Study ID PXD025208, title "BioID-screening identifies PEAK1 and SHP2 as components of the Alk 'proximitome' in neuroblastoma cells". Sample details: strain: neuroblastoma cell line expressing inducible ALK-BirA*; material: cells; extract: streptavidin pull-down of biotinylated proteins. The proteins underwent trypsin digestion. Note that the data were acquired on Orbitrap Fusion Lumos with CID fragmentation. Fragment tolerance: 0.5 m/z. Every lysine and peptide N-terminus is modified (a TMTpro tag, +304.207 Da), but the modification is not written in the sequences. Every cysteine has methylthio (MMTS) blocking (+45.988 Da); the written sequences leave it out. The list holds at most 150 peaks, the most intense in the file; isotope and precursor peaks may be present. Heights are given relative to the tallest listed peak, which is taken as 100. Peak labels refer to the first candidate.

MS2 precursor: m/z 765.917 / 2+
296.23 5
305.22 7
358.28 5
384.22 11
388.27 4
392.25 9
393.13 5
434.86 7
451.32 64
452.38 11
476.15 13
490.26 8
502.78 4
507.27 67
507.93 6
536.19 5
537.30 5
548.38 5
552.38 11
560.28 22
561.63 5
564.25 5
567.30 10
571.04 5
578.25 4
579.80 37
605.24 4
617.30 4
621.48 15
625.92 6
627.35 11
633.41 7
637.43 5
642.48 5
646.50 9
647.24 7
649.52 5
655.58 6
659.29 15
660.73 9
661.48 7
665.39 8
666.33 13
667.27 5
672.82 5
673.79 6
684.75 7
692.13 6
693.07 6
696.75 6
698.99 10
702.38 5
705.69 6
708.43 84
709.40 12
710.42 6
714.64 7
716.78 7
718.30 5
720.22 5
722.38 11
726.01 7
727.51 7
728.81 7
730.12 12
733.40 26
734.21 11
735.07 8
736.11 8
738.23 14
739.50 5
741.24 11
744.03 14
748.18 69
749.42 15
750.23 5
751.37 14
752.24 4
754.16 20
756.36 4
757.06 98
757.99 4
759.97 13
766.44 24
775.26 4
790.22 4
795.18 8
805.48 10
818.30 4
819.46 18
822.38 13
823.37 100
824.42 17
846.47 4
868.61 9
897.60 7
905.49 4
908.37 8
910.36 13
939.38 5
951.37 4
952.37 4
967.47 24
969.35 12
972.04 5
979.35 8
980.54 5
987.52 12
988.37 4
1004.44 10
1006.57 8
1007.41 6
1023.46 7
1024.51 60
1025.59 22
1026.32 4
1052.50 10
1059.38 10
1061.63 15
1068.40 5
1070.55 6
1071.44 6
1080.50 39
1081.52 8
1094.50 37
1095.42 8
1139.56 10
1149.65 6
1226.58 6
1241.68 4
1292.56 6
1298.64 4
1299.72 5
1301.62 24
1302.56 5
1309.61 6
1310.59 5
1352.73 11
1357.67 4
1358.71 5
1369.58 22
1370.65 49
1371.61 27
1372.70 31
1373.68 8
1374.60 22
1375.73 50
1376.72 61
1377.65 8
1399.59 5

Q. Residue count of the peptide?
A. Residue count: 10.

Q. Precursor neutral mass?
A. The m/z less the proton mass (1.00728), all multiplied by 2, is 1529.819 Da.

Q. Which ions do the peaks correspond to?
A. b1 392.25 | y1 451.32 | y1+i 452.38 | b2 507.27 | b3 564.25 | y3 621.48 | y4 708.43 | y4+i 709.40 | prec-H2O^2 757.06 | b6 or y5 823.37 | b7 910.36 | b8 or y7 967.47 | y8-H2O 1006.57 | y8-H2O+i 1007.41 | y8 1024.51 | y8+i 1025.59 | a9 1052.50 | b9 1080.50 | b9+i 1081.52 | y9 1139.56

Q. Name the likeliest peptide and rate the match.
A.
  SDGGSDSGIK	firm

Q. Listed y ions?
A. y1, y3, y4, y8 and y9.

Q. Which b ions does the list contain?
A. b1, b2, b3, b7 and b9.